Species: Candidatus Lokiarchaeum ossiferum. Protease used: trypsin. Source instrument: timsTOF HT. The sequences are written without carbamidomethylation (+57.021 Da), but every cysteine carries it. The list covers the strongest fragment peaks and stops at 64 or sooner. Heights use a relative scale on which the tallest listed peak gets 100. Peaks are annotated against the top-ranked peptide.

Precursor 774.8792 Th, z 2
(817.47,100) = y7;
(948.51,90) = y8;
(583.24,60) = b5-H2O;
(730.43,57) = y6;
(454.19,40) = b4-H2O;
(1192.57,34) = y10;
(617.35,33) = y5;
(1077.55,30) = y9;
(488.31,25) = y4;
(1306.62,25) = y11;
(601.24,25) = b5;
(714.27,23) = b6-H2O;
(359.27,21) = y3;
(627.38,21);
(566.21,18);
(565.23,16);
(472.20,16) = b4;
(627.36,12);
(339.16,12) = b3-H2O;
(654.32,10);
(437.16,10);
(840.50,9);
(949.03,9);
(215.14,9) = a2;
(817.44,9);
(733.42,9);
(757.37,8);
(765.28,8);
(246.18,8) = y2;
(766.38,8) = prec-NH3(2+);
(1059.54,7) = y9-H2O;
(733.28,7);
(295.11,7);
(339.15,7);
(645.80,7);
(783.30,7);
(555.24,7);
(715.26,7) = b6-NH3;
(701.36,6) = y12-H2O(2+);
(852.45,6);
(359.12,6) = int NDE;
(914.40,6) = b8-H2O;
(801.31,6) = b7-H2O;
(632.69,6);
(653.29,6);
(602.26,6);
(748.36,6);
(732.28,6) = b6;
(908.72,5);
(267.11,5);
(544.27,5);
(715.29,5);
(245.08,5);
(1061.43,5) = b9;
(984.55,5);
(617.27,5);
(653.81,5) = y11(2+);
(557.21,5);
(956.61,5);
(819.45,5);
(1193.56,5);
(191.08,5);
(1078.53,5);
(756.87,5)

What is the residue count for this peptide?
Peptide length = 13 residues.

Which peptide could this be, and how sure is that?
ELNDEMSLEELVK
Chance of being right: 0.99

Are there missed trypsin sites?
None.

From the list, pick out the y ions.
y2, y3, y4, y5, y6, y7, y8, y9, y10 and y11.

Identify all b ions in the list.
b4, b5, b6 and b9.